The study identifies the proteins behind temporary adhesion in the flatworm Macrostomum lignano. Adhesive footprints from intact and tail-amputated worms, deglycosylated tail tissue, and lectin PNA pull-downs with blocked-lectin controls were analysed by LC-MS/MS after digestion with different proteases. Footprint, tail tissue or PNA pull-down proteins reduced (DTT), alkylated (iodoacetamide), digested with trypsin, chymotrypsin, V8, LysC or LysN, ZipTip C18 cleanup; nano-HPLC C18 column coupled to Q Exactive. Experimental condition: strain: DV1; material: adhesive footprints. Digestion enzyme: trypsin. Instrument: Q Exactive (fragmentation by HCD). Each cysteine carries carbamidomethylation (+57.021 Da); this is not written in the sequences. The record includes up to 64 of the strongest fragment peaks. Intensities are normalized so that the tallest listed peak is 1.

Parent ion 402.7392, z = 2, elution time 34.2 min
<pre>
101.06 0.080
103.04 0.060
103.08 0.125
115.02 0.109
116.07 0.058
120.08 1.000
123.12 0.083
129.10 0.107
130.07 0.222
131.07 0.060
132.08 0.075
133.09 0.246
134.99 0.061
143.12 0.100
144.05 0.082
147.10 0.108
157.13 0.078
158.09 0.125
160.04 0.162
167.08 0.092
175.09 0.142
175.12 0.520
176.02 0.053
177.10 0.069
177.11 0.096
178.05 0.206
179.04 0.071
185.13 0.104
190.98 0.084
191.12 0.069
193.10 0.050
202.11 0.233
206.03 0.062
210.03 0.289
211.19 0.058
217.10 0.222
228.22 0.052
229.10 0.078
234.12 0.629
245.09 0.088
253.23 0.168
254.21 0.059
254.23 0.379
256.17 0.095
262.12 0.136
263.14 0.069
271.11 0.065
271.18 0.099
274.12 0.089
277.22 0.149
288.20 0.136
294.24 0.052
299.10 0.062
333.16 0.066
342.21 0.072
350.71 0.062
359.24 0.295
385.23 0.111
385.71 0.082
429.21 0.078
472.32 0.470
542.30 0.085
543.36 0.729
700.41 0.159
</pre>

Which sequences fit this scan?
- NFALAIR (99%)

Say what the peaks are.
120.08 is imm F, 157.13 is AL-CO internal, 158.09 is y1-NH3, 175.12 is y1, 185.13 is AL internal, 234.12 is a2, 245.09 is b2-NH3, 256.17 is ALA internal, 262.12 is b2, 271.18 is y2-NH3, 288.20 is y2, 333.16 is b3, 342.21 is y3-NH3, 359.24 is y3, 429.21 is b4-NH3, 472.32 is y4, 543.36 is y5

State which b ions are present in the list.
b2 and b3.

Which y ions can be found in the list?
y1, y2, y3, y4 and y5.